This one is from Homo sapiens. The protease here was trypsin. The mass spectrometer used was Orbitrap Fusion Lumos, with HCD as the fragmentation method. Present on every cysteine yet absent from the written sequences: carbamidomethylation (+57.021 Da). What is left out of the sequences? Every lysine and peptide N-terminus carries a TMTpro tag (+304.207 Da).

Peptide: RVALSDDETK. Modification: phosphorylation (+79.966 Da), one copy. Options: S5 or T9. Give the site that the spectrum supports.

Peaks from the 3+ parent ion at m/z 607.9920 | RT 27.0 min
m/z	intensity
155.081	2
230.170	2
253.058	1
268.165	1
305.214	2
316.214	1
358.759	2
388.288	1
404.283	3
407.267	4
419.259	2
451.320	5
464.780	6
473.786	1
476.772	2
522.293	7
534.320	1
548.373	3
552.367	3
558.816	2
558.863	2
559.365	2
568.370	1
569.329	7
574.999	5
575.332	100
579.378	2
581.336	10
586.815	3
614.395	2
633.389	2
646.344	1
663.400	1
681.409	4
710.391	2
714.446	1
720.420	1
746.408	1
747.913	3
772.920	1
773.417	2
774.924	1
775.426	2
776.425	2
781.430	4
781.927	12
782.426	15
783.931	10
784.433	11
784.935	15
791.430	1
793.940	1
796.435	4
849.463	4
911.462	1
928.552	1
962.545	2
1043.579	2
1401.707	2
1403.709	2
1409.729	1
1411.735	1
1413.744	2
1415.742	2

A modification at S5 accounts for y2 at 552.367, y3 at 681.409 and y4 at 796.435, whereas one at T9 does not. The modified residue is S5: RVALS[Phospho]DDETK.

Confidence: 0.98
Annotation: 305.214 intact tag | 316.214 b3^2 | 407.267 b5-H3PO4^2 | 451.320 y1 | 464.780 b6-H3PO4^2 | 522.293 b7-H3PO4^2 | 552.367 y2 | 575.332 parent-H3PO4^3 | 586.815 b8-H3PO4^2 | 614.395 b3-NH3 | 663.400 y3-H2O | 681.409 y3 | 796.435 y4 | 911.462 y5 | 928.552 b6-H3PO4 | 1043.579 b7-H3PO4